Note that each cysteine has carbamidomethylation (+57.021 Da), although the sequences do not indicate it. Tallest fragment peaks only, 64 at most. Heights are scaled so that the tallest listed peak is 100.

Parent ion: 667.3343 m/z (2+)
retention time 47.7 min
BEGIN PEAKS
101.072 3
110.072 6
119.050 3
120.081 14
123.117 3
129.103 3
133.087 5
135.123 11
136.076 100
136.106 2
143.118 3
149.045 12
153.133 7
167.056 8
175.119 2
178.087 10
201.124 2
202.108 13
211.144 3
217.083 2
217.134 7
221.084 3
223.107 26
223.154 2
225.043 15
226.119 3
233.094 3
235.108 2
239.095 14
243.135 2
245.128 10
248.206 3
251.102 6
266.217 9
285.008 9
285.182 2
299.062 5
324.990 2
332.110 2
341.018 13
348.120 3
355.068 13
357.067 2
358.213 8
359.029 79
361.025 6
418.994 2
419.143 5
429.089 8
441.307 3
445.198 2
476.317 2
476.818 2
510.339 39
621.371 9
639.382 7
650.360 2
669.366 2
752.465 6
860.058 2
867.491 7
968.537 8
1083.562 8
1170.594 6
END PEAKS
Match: YSDTDIEPFLK(+6.02)
How sure: 0.99
Runners-up: -
PTMs: a heavy SILAC label on K11 | Molecular formula: C55[13C]6H90N12O21 | Theoretical neutral mass: 1332.6545 Da | Explained intensity: 53% | Bonds covered: 9 of 10 | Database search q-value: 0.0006 | Species: Mus musculus
Peak identities: y1 (153.133) | y2 (266.217) | y4 (510.339) | y5 (639.382) | y6 (752.465) | y7 (867.491) | y8 (968.537) | y9 (1083.562) | y10 (1170.594) | b2 (251.102) | y1-H2O (135.123) | y1-NH3 (136.106) | y2-H2O (248.206) | y5-H2O (621.371) | b2-H2O (233.094) | b3-H2O (348.120) | a2 (223.107) | int. DT (217.083) | int. PF-CO (217.134) | int. IE (243.135) | int. PF (245.128) | int. DTD (332.110) | int. PFL (358.213) | int. SDTD (419.143) | immonium F (120.081) | immonium Y (136.076)

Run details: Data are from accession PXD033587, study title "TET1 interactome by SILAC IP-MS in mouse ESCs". Sample from Mus musculus. The sample: material: embryonic stem cells; silac mix: Tet1 FLAG IP (light) vs empty vector IP (heavy). For digestion, trypsin was used. MS2 spectra: HCD, acquired on LTQ Orbitrap Velos.